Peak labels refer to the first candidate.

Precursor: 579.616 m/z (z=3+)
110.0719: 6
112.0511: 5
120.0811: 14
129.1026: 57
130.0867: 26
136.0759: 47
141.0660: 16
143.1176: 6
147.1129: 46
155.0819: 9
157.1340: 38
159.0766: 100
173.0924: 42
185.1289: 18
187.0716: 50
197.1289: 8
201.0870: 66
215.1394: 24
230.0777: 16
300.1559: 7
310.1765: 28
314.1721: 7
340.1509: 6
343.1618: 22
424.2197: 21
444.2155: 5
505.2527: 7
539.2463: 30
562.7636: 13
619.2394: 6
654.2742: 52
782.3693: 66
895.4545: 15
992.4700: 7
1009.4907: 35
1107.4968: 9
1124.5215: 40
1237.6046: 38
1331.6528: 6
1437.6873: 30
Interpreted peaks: y1 +K = 147.1129, y2 +Y = 310.1765, y3 +N = 424.2197, y4 +D = 539.2463, y5 +D = 654.2742, y6 +K = 782.3693, y7 +L = 895.4545, y8 +N = 1009.4907, y8(2+) = 505.2527, y9 +D = 1124.5215, y9(2+) = 562.7636, y10 +L = 1237.6046, y12 +AE = 1437.6873, b2 +DA = 187.0716, b3 +I = 300.1559, y1-H2O = 129.1026, y1-NH3 = 130.0867, y8-NH3 = 992.4700, y9-NH3 = 1107.4968, a2 = 159.0766, AI-CO internal = 157.1340, AE-CO internal = 173.0924, AI internal = 185.1289, AE internal = 201.0870, DN internal = 230.0777, IAE internal = 314.1721, LDN internal = 343.1618, Y immonium = 136.0759
Top candidate: DAIAELDNLKDDNYK (0.99)
Calculated mass: 1735.8265 Da | Explained intensity: 89% | Organism: Exaiptasia diaphana | Observed mass: 1735.826 Da | Specificity: one end was not made by the enzyme | Order taken from the database: D1-A2, A4-E5

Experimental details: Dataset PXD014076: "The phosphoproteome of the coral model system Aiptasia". Species: Exaiptasia diaphana. Phosphoproteomics of the sea anemone Aiptasia comparing aposymbiotic (symbiont-free) and symbiotic anemones. Experimental condition: material: whole anemones; extract: TiO2 phosphopeptide enrichment after high pH fractionation. Cleaved with trypsin. Fragment m/z values are singly charged equivalents where a charge could be assigned, and as recorded otherwise.